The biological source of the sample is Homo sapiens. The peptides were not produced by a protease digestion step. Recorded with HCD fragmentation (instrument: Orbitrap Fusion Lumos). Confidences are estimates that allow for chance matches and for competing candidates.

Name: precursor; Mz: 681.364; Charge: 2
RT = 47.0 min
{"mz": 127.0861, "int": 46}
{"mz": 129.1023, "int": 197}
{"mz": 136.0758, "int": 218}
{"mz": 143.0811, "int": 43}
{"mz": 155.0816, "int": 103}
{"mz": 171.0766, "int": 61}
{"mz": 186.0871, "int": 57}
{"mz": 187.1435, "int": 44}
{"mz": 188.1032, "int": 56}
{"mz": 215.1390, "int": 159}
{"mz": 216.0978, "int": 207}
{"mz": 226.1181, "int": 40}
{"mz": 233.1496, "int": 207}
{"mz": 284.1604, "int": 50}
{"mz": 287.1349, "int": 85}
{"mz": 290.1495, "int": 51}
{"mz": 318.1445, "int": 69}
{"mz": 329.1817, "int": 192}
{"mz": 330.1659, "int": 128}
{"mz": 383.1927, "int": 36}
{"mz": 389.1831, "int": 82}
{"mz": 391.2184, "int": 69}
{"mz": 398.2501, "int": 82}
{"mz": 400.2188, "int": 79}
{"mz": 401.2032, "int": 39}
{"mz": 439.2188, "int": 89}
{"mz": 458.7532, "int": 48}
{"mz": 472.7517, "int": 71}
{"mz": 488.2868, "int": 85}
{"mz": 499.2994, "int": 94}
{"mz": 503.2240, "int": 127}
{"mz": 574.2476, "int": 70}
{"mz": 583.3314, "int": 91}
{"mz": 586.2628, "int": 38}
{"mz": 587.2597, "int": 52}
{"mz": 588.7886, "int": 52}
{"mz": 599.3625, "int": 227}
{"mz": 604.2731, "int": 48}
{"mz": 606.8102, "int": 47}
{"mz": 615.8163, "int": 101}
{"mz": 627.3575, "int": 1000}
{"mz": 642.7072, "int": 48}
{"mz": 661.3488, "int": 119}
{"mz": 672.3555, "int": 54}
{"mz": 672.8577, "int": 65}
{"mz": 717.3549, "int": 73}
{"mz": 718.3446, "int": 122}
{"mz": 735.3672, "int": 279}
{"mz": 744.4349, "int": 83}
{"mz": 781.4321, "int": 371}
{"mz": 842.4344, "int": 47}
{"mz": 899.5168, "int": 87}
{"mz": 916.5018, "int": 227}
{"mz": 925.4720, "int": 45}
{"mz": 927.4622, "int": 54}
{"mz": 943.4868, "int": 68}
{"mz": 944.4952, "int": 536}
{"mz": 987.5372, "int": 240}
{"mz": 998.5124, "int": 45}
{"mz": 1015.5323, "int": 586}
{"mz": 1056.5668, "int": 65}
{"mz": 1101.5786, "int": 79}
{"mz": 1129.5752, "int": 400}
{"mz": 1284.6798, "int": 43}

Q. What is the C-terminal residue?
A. Leucine or isoleucine (L/I)

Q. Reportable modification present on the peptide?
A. No modifications to list.

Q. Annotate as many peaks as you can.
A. {"233.15": "y_2 +TL", "735.37": "y_7", "398.25": "b_3 +RIQ", "499.30": "b_4 +T", "627.36": "b_5 +Q", "781.43": "b_7 +PG", "391.22": "b_7++", "944.50": "b_8 +Y", "472.75": "b_8++", "1015.53": "b_9 +A", "1129.58": "b_10 +N", "615.82": "b_11++ +T", "215.14": "y_2-H2O", "329.18": "y_3-H2O", "330.17": "y_3-NH3", "400.22": "y_4-H2O", "401.20": "y_4-NH3", "717.35": "y_7-H2O", "718.34": "y_7-NH3", "927.46": "b_8-NH3", "998.51": "b_9-NH3", "606.81": "b_11-H2O++", "599.36": "a_5", "916.50": "a_8", "987.54": "a_9", "1101.58": "a_10", "672.36": "prec-H2O++", "127.09": "int PG-CO", "155.08": "int PG", "186.09": "int AN", "188.10": "int NT-CO", "216.10": "int NT", "226.12": "int QP", "287.13": "int ANT", "318.14": "int PGY", "389.18": "int PGYA", "503.22": "int PGYAN", "604.27": "int PGYANT", "136.08": "immonium Y", "672.86": "prec-H2O++ iso1"}

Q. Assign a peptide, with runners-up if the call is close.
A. RIQTQPGYANTL
Confidence: high, 99%

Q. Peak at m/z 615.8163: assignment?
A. The ion b_11++ gives the peak at m/z 615.8163; it corresponds to the first 11 residues (RIQTQPGYANT), charge 2+.

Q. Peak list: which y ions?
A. y2 and y7.